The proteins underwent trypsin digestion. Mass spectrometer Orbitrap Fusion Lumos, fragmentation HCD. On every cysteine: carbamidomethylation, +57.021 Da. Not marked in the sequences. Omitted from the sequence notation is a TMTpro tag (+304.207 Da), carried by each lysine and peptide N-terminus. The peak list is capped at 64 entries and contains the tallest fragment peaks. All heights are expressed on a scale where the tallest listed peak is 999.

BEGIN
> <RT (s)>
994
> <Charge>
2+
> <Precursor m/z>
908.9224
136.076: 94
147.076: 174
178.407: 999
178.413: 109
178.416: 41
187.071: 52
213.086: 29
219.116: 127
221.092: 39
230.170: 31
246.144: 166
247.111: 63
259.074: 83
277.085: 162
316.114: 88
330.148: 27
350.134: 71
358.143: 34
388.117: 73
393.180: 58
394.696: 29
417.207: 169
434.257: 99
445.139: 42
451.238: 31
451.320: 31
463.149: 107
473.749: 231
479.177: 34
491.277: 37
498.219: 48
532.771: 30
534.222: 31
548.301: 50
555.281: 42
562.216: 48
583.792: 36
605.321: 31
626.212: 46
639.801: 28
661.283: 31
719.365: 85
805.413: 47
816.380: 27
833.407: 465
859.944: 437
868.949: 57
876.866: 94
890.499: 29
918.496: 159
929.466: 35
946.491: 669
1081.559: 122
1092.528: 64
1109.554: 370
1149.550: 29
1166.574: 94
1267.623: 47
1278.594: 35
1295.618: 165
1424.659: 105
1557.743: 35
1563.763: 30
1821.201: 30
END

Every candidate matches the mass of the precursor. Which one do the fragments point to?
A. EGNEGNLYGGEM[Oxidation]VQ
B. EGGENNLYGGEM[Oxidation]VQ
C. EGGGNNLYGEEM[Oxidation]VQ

EGGGNNLYGEEM[Oxidation]VQ, listed as C.

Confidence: high, 99%
Labelled peaks: Y immonium = 136.08; y1 = 147.08; int(GE) = 187.07; int(M[Oxidation]V-CO) = 219.12; int(YG) = 221.09; y2 = 246.14; int(M[Oxidation]V) = 247.11; int(EM[Oxidation]-H2O) = 259.07; int(EM[Oxidation]) = 277.09; int(GEE) = 316.11; int(YGE) = 350.13; y3 = 393.18; b1 = 434.26; int(GEEM[Oxidation]) = 463.15; int(YGEE) = 479.18; b2 = 491.28; b3 = 548.30; b4 = 605.32; b5 = 719.37; a6 = 805.41; b6-NH3 = 816.38; b6 = 833.41; a7 = 918.50; b7-NH3 = 929.47; b7 = 946.49; a8 = 1081.56; b8-NH3 = 1092.53; b8 = 1109.55; b9-NH3 = 1149.55; b9 = 1166.57; a10 = 1267.62; b10-NH3 = 1278.59; b10 = 1295.62; b11 = 1424.66